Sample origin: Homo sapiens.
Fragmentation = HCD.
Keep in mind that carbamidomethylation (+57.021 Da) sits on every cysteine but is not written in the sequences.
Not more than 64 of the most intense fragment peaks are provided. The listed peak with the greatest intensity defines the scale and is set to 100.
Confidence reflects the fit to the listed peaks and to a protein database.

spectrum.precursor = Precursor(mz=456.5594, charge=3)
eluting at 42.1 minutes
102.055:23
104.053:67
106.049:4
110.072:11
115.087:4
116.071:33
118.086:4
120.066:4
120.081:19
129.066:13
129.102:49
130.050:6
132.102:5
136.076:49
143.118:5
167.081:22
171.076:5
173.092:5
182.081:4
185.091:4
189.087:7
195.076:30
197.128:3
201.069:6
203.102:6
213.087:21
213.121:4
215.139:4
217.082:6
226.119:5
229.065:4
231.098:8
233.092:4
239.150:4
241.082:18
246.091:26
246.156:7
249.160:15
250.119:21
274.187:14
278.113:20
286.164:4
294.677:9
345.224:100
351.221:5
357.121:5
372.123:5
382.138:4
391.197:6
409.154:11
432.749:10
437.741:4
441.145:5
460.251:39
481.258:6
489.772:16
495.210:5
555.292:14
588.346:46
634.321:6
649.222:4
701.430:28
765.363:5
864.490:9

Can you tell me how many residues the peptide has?
11 residues in total.

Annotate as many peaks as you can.
246.16 [y2], 345.22 [y3], 460.25 [y4], 588.35 [y5], 294.68 [y5^2], 701.43 [y6], 351.22 [y6^2], 864.49 [y7], 432.75 [y7^2], 489.77 [y8^2], 555.29 [y9^2], 286.16 [y5-NH3^2], 481.26 [y8-NH3^2], 241.08 [b2-H2O], 372.12 [b3-H2O], 649.22 [b5-H2O], 102.06 [a1], 231.10 [a2], 246.09 [int MN], 250.12 [int NY-CO], 278.11 [int NY], 391.20 [int NYI], 409.15 [int MNY], 104.05 [imm M], 136.08 [imm Y]

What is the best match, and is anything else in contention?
{"EEMNYIKDVRA": 0.99}

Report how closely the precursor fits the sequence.
The deviation from the calculated m/z of 456.5590 is +0.9 ppm.